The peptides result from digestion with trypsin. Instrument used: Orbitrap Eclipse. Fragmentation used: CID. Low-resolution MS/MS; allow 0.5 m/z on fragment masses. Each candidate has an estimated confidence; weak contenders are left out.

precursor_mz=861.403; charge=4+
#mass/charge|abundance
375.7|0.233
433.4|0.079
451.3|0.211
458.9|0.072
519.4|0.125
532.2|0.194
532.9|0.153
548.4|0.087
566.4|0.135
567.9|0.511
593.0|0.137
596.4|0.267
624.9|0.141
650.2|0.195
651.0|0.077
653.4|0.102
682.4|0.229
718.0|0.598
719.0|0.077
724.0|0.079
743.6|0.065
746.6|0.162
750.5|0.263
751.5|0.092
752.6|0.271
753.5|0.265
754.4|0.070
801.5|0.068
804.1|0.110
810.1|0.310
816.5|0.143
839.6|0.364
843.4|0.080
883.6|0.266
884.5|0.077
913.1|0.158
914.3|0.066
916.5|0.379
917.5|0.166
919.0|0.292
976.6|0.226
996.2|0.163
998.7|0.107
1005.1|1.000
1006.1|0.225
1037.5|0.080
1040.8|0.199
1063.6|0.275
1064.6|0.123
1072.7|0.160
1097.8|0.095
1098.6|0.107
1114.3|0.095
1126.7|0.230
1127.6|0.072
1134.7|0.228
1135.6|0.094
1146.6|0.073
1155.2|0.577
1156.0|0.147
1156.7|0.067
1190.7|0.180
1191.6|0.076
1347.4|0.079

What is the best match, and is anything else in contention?
[TMTpro]-LTYAYFAGGDAGDAFDGFDFGDDPSDK[TMTpro] [near certain]

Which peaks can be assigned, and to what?
y4++ = 375.7; y1 = 451.3; b5++ = 458.9; b2 = 519.4; y2-H2O = 548.4; y2 = 566.4; b7++ = 567.9; y8++ = 593.0; y3 = 653.4; b3 = 682.4; b11++ = 718.0; y10++ = 724.0; y4 = 750.5; y4 isotope = 751.5; y11++ = 752.6; b13++ = 804.1; y12++ = 810.1; b14++ = 839.6; y13++ = 883.6; b15++ = 913.1; b5 = 916.5; b5 isotope = 917.5; y14++ = 919.0; y15++ = 976.6; y16++ = 1005.1; y7 = 1037.5; y17++ = 1040.8; b6 = 1063.6; b6 isotope = 1064.6; b18++ = 1072.7; y19++ = 1126.7; b7 = 1134.7; b7 isotope = 1135.6; y20++ = 1155.2; y21++ = 1190.7; b23++ = 1347.4

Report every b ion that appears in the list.
b2, b3, b5, b6, b7, b11, b13, b14, b15, b18 and b23.

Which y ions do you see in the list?
y1, y2, y3, y4, y7, y8, y10, y11, y12, y13, y14, y15, y16, y17, y19, y20 and y21.

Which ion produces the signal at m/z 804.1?
The m/z 804.1 peak is b13++, meaning the first 13 residues (LTYAYFAGGDAGD), charge 2+.

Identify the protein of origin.
Fibrinogen gamma chain (FGG, P02679), residues 302 to 328.